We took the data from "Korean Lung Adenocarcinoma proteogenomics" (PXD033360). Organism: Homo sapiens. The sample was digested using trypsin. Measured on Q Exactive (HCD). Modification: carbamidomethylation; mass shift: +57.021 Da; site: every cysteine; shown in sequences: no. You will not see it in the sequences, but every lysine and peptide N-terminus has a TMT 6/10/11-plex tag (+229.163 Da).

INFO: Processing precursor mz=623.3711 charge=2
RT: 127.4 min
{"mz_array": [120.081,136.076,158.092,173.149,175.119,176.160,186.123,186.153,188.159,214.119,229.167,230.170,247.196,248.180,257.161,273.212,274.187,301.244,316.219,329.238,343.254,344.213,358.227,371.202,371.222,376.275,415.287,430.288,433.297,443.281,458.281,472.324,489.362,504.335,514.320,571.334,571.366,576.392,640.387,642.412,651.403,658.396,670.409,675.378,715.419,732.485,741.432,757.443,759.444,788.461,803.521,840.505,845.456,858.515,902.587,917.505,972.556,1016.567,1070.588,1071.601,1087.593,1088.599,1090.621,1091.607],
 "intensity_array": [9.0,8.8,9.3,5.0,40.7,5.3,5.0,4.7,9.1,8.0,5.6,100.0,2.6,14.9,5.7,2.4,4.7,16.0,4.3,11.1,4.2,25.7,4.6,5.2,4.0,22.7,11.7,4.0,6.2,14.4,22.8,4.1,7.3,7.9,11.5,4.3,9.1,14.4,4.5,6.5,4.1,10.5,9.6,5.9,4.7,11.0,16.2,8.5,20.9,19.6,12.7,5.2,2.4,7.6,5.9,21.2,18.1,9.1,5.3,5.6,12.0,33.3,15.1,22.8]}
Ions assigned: y1 175.12; y2 274.19; y6 675.38; y7 788.46; y8 917.51; b1 329.24; b2 458.28; b3 571.37; b4 658.40; b5 759.44; b6 858.52; b7 972.56; y1-NH3 158.09; y2-NH3 257.16; y3-NH3 371.20; b4-H2O 640.39; b5-H2O 741.43; b6-H2O 840.51; a1 301.24; a2 430.29; cleaved tag 230.17
Candidate: VELSTVNVR, confident, 99%
PTMs: only the fixed ones; Formula: C51[13C]4H97N14[15N]O17; Mass error: -1.2 ppm; Matched intensity: 47%; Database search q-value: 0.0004; Protein: Small ribosomal subunit protein mS31 (MRPS31, Q92665); Position in protein: 108-116; Observed mass: 1244.728 Da